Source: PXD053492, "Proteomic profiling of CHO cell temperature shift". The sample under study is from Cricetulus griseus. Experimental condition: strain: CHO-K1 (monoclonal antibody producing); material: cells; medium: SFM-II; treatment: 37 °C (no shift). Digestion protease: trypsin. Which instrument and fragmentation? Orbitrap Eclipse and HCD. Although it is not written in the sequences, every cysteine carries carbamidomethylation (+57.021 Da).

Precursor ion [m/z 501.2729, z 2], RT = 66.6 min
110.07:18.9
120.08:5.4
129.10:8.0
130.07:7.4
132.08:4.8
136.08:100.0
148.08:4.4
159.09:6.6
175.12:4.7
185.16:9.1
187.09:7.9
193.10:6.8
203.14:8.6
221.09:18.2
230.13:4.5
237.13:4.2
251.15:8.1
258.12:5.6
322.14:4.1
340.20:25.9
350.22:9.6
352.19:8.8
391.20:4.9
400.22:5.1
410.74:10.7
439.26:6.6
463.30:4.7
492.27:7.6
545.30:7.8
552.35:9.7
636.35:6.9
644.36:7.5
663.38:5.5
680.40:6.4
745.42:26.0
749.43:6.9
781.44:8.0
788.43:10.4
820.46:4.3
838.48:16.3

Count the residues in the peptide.
The peptide has 9 residues.

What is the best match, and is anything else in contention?
YGTQLVHLA
Confidence: 99%
Other candidates: none

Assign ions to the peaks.
  136.08 imm. Y
  340.20 y3+
  110.07 imm. H
  221.09 b2+
  838.48 y8+
  410.74 y8-H2O++
  552.35 y5+
  350.22 internal-LVH
  203.14 y2+
  251.15 internal-HL
  492.27 parent-H2O++
  193.10 a2+
  439.26 y4+
  680.40 y6+
  663.38 y6-NH3+
  400.22 b7++
  391.20 b7-H2O++
  463.30 internal-LVHL
  820.46 y8-H2O+
  237.13 internal-VH
  322.14 b3+

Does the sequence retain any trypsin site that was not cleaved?
Missed sites: 0.